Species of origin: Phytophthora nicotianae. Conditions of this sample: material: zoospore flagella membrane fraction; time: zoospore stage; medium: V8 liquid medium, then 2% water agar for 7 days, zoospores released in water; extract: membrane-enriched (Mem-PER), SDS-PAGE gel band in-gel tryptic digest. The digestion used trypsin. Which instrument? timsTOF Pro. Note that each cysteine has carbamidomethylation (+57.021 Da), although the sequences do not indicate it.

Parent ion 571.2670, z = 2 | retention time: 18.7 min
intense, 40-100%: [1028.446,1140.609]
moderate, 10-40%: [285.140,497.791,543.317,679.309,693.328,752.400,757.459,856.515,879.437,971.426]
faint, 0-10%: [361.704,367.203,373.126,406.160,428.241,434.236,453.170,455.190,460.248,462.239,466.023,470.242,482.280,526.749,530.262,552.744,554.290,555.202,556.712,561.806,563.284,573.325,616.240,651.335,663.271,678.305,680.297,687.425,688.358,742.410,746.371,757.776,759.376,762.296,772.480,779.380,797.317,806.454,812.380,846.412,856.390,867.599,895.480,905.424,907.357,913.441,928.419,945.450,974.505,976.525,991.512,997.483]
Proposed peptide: IGDYYYYGK [90%]
Modified residues: none; Calculated mass: 1140.5128 Da; Precursor error: +5.8 ppm; Backbone bonds with an ion: 6 of 8; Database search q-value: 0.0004
Explained peaks: 367.203: y3; 530.262: y4; 693.328: y5; 856.390: y6; 971.426: y7; 1028.446: y8